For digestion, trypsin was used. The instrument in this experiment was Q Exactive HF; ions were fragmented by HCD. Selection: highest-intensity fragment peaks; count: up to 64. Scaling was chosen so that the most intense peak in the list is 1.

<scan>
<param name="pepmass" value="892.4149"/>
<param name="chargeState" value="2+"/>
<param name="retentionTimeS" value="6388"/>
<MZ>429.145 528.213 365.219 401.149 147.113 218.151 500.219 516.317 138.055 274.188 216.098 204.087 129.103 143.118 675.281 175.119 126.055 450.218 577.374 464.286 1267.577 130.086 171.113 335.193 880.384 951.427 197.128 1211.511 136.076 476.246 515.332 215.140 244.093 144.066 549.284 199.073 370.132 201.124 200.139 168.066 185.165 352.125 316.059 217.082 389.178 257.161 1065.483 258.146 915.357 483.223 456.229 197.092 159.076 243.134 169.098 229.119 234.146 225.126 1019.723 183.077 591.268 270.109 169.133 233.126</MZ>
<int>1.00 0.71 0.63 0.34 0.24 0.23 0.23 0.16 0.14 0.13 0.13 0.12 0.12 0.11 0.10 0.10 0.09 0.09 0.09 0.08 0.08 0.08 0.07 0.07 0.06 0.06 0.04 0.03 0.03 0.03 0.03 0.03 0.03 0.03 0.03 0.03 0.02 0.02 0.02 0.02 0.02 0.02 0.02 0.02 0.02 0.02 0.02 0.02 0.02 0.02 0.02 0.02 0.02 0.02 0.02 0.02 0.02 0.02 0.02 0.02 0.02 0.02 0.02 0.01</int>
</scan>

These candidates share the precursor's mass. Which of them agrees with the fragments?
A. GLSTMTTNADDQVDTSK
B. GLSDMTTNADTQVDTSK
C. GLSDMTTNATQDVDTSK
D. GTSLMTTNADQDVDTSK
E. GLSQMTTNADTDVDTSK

E fits best. Matched fragment ions of the b and y series: 7 for A, 7 for B, 7 for C, 6 for D and 11 for E.

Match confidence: 99%
Fragment annotation:
| m/z | ion |
|---|---|
| 147.113 | y1 +K |
| 234.146 | y2 +S |
| 335.193 | y3 +T |
| 450.218 | y4 +D |
| 549.284 | y5 +V |
| 880.384 | y8 +DTD |
| 951.427 | y9 +A |
| 1065.483 | y10 +N |
| 1267.577 | y12 +TT |
| 171.113 | b2 +GL |
| 258.146 | b3 +S |
| 129.103 | y1-H2O |
| 130.086 | y1-NH3 |
| 500.219 | b5-NH3 |
| 143.118 | a2 |